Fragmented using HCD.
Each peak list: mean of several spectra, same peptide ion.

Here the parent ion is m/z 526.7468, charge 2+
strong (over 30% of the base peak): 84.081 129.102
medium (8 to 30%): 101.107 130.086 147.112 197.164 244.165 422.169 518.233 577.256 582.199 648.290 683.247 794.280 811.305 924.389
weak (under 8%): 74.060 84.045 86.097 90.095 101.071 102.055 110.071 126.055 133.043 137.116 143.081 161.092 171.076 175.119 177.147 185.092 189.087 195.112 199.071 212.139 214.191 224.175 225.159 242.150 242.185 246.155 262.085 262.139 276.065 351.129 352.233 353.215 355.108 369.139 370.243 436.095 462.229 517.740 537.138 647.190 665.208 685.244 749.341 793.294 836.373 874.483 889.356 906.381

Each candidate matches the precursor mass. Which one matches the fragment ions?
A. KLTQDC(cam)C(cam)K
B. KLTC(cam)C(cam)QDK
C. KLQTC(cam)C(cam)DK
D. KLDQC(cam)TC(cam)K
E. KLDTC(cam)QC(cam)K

C; KLQTC(cam)C(cam)DK. Count of matched b and y ions: 6 for A, 6 for B, 10 for C, 5 for D and 5 for E.

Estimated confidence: firm, 99%
Marked peaks:
84.08  immonium K-NH3
129.10  y1-H2O
924.39  y7
811.31  y6
794.28  y6-NH3
683.25  y5
101.11  a1
147.11  y1
422.17  y3
582.20  y4
518.23  prec-NH3^2+
130.09  y1-NH3
262.14  y2
793.29  y6-H2O
242.19  b2
86.10  immonium L/I
224.18  b2-H2O
133.04  immonium C(cam)
906.38  b7
352.23  b3-H2O
225.16  b2-NH3
517.74  prec-H2O^2+
84.05  immonium Q-NH3
370.24  b3
436.10  int(C(cam)C(cam)D)
74.06  immonium T
537.14  int(TC(cam)C(cam)D)
214.19  a2
101.07  immonium Q
889.36  b7-NH3
353.22  b3-NH3